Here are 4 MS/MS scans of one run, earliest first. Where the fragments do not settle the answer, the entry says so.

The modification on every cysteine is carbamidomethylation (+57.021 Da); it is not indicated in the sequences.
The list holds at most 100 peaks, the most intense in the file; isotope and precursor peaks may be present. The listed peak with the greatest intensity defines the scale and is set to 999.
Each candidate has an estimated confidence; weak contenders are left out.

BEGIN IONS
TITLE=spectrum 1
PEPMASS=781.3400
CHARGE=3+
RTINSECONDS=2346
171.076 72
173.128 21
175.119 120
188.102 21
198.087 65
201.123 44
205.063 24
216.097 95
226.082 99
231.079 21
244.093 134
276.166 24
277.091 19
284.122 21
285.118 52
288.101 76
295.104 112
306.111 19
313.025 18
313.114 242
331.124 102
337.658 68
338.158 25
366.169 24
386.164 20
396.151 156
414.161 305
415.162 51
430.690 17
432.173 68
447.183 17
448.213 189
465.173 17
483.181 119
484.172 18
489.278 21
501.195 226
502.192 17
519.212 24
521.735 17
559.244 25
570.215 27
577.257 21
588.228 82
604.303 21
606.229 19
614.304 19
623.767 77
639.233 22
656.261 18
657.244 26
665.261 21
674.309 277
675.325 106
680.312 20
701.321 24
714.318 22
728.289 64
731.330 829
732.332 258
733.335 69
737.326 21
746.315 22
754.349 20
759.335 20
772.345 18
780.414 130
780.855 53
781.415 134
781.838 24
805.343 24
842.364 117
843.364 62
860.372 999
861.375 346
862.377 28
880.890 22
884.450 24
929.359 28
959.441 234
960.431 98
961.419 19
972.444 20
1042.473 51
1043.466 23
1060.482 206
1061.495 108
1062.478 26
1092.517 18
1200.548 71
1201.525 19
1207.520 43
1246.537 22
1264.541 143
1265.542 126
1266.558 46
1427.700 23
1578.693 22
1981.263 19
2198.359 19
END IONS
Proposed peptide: [Carbamyl]-NTSTSSSASGGLGMTVEGPEGSER with an M+1 precursor
P(correct): 0.50
Lower-ranked matches: [Carbamyl]-N[Deamidated]TSTSSSASGGLGMTVEGPEGSER 0.35
Source protein: Early estrogen-induced gene 1 protein (EEIG1, Q5T9C2)
Fragment matches (best match): y1 = 175.119, y4 = 448.213, y5 = 577.257, y6 = 674.309, y6^2 = 337.658, y7 = 731.330, y7^2 = 366.169, y8 = 860.372, y8^2 = 430.690, y9 = 959.441, y10 = 1060.482, b4 = 447.183, y4-17^2 = 216.097, y5-18 = 559.244, y8-18 = 842.364, y10-18 = 1042.473, y14-17^2 = 701.321, internal TV-28 = 173.128, internal TV = 201.123, internal EGP = 284.122, y6^2 isotope = 338.158, y7 isotope = 732.332, y7 2nd isotope = 733.335, y8-18 isotope = 843.364, y8 isotope = 861.375, y8 2nd isotope = 862.377, y10 isotope = 1061.495

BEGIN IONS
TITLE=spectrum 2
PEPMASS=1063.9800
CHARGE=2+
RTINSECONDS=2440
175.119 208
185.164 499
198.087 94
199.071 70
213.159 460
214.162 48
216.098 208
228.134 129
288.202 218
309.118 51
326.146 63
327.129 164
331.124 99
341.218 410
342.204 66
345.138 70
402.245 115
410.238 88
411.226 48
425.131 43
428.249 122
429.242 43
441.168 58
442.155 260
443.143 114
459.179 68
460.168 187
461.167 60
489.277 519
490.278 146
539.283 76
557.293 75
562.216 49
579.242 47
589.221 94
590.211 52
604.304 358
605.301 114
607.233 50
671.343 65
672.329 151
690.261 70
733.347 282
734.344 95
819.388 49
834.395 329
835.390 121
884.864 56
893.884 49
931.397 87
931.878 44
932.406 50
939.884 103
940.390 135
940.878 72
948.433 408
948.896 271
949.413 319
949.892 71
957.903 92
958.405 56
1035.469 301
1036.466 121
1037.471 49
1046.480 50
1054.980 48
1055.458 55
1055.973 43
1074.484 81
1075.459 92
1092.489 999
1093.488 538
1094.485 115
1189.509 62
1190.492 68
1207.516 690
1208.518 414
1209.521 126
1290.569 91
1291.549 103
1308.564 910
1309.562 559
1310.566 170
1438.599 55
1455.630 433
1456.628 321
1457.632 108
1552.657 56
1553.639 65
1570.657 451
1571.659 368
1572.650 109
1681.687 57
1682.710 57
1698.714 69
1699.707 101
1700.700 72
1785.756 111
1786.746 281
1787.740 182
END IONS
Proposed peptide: IVQSQ[Deamidated]DFTDGSNTEDSNLR
P(correct): 0.99
Share of listed intensity explained: 82%
Bond coverage: 17 of 18
Source protein: Early estrogen-induced gene 1 protein (EEIG1, Q5T9C2)
Residues the ladder does not order: I1-V2
Fragment matches: y1 = 175.119, y2 = 288.202, y3 = 402.245, y4 = 489.277, y5 = 604.304, y6 = 733.347, y7 = 834.395, y8 = 948.433, y11 = 1207.516, y12 = 1308.564, y13 = 1455.630, y14 = 1570.657, y15 = 1699.707, y16 = 1786.746, y17^2 = 957.903, b2 = 213.159, b3 = 341.218, b4 = 428.249, b5 = 557.293, b7 = 819.388, b9 = 1035.469, b10 = 1092.489, y11-18 = 1189.509, y11-17 = 1190.492, y12-17 = 1291.549, y13-17 = 1438.599, y14-18 = 1552.657, y14-17 = 1553.639, y15-18 = 1681.687, y16-18^2 = 884.864, y17-18^2 = 948.896, b4-18 = 410.238, b4-17 = 411.226, b5-18 = 539.283, b10-17 = 1075.459, a2 = 185.164, precursor-18^2 = 1054.980, precursor-17^2 = 1055.458, internal QS-18 = 198.087, internal QS = 216.098, internal VQ = 228.134, internal QSQ[Deamidated]-18 = 327.129, internal QSQ[Deamidated] = 345.138, internal QSQ[Deamidated]D = 460.168, b2 isotope = 214.162, internal QSQ[Deamidated]D isotope = 461.167, y4 isotope = 490.278, y6 isotope = 734.344, y17^2 isotope = 958.405, b9 isotope = 1036.466, b9 2nd isotope = 1037.471, b10 isotope = 1093.488, b10 2nd isotope = 1094.485, y11 isotope = 1208.518, y11 2nd isotope = 1209.521, y12 isotope = 1309.562, y12 2nd isotope = 1310.566, y13 isotope = 1456.628, y13 2nd isotope = 1457.632, y14 isotope = 1571.659, y14 2nd isotope = 1572.650, y15 isotope = 1700.700, y16 isotope = 1787.740

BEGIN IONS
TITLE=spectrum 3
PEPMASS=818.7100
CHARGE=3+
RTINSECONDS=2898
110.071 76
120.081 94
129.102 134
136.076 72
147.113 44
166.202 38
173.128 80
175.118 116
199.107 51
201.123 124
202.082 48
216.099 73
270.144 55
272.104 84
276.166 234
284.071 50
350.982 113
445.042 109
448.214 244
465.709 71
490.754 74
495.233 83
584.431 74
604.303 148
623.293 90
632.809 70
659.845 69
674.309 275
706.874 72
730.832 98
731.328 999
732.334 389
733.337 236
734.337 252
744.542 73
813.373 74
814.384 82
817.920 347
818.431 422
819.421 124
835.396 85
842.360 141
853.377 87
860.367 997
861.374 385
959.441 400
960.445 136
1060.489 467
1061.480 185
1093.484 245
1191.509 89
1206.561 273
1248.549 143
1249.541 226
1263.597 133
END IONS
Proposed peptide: RNTSTSSSASGGLGMTVEGPEGSER
P(correct): 0.90
Share of listed intensity explained: 63%
Bond coverage: 11 of 24
Source protein: Early estrogen-induced gene 1 protein (EEIG1, Q5T9C2)
Residues the ladder does not order: R1-S7, S8-G12, P20-E21, G22-E24
Fragment matches: y1 = 175.118, y4 = 448.214, y6 = 674.309, y7 = 731.328, y8 = 860.367, y9 = 959.441, y10 = 1060.489, y12 = 1248.549, b7 = 734.337, b12 = 1093.484, b13 = 1206.561, b14 = 1263.597, y4-17^2 = 216.099, y8-18 = 842.360, b14-18^2 = 623.293, internal TV-28 = 173.128, internal TV = 201.123, internal SGG = 202.082, y7 isotope = 732.334, y7 2nd isotope = 733.337, y8 isotope = 861.374, y9 isotope = 960.445

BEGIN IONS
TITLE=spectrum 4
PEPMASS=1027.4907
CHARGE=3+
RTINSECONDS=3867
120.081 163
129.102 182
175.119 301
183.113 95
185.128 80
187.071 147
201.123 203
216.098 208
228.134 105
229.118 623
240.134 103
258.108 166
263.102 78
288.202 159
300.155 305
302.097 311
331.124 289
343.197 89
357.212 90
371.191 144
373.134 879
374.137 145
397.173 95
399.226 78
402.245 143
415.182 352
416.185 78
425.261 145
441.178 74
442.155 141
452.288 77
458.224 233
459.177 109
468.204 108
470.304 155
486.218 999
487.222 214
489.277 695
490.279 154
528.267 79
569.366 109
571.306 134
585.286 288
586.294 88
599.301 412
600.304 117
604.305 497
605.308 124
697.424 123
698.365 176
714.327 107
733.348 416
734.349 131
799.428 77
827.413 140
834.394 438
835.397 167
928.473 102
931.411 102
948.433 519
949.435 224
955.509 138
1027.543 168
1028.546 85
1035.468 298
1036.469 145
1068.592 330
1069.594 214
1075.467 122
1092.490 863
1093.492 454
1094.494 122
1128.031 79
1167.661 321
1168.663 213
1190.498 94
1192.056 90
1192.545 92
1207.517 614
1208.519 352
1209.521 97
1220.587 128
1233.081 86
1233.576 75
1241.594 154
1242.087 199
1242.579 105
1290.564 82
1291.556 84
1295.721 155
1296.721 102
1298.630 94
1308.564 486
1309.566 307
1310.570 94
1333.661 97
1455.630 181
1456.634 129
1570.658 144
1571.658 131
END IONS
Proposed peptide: IDADAIVEKIVQSQDFTDGSNTEDSNLR
P(correct): 0.99
Share of listed intensity explained: 86%
Bond coverage: 25 of 27
Source protein: Early estrogen-induced gene 1 protein (EEIG1, Q5T9C2)
Residues the ladder does not order: I1-D2, S13-Q14
Fragment matches: y1 = 175.119, y2 = 288.202, y3 = 402.245, y4 = 489.277, y5 = 604.305, y6 = 733.348, y7 = 834.394, y8 = 948.433, y9 = 1035.468, y10 = 1092.490, y11 = 1207.517, y12 = 1308.564, y13 = 1455.630, y14 = 1570.658, y21^2 = 1192.056, y22^2 = 1241.594, b2 = 229.118, b3 = 300.155, b4 = 415.182, b5 = 486.218, b6 = 599.301, b7 = 698.365, b8 = 827.413, b9 = 955.509, b10 = 1068.592, b11 = 1167.661, b12 = 1295.721, y8-17 = 931.411, y10-17 = 1075.467, y11-17 = 1190.498, y12-18 = 1290.564, y22-17^2 = 1233.081, b4-18 = 397.173, b5-18 = 468.204, b17-18^2 = 928.473, a2 = 201.123, a5 = 458.224, a6 = 571.306, internal AI = 185.128, internal DA = 187.071, internal QS = 216.098, internal VQ = 228.134, internal ADA = 258.108, internal DF = 263.102, internal DAD = 302.097, internal SQD = 331.124, internal VEK = 357.212, internal ADAI = 371.191, internal DADA = 373.134, internal DAIV = 399.226, imm(F) = 120.081, internal DADA isotope = 374.137, b4 isotope = 416.185, b5 isotope = 487.222, y4 isotope = 490.279, b6 isotope = 600.304, y5 isotope = 605.308, y6 isotope = 734.349, y7 isotope = 835.397, y8 isotope = 949.435, y9 isotope = 1036.469, b10 isotope = 1069.594, y10 isotope = 1093.492, y10 2nd isotope = 1094.494, b11 isotope = 1168.663, y11 isotope = 1208.519, y11 2nd isotope = 1209.521, y22-17^2 isotope = 1233.576, y22^2 isotope = 1242.087, y22^2 2nd isotope = 1242.579, b12 isotope = 1296.721, y12 isotope = 1309.566, y12 2nd isotope = 1310.570, y13 isotope = 1456.634, y14 isotope = 1571.658

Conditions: The sample was sourced from Homo sapiens. Proteins were subjected to digestion with trypsin. Ions fragmented via HCD.